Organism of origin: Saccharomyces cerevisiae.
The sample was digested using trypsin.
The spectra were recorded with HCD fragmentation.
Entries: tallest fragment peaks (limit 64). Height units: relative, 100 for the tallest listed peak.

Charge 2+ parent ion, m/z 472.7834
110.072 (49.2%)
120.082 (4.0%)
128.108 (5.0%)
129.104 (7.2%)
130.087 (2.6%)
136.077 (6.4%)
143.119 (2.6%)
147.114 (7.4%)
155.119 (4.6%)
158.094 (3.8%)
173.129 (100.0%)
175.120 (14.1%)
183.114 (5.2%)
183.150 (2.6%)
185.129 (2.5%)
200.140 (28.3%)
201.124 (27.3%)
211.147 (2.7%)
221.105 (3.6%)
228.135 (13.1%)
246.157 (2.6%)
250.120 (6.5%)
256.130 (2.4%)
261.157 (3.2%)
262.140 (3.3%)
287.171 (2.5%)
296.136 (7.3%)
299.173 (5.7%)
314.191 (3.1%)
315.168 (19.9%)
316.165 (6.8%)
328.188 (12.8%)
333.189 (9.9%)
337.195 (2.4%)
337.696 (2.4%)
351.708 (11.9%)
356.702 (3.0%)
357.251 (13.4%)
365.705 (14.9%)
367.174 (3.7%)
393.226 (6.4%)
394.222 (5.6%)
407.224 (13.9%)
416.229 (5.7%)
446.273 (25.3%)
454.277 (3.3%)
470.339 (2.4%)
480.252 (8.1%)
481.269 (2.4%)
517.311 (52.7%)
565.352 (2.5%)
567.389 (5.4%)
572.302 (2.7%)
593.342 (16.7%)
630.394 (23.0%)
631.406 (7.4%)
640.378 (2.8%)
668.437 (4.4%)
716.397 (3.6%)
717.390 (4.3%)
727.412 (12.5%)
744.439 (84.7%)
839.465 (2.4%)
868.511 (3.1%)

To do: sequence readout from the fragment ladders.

Precursor m/z 472.7834, charge 2+, neutral mass 943.552 Da.

y series, read from the C-terminus, beginning at water plus a proton (19.018):
y1 175.120: +156.102 = R
y2 246.157: +71.037 = A
y3 333.189: +87.032 = S
y4 446.273: +113.084 = L/I
y5 517.311: +71.038 = A
y6 630.394: +113.083 = L/I
y7 744.439: +114.045 = N
MH+ - last y ion: 200.12 = a gap, perhaps L/I + S, or T + V

b ladder from the N-terminus, baseline proton = 1.007:
b2 201.124: +200.117 = a gap, perhaps L/I + S, or T + V
b3 315.168: +114.044 = N

Result: [200.117]NLALSAR, incomplete where a mass is shown. L is written for L/I.

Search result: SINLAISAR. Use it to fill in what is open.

SI weighs 200.116, for the gap of 200.117.
The whole peptide comes to 943.545 Da, against 943.552 measured.

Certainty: confident
Fragment annotation: 173.129 = a2, 744.439 = y7, 517.311 = y5, 200.140 = IN-CO internal, 201.124 = b2, 446.273 = y4, 630.394 = y6, 315.168 = b3, 175.120 = y1, 228.135 = IN internal, 727.412 = y7-NH3, 333.189 = y3, 316.165 = y3-NH3, 299.173 = NLA internal, 183.114 = b2-H2O, 158.094 = y1-NH3, 246.157 = y2, 185.129 = LA internal, 287.171 = a3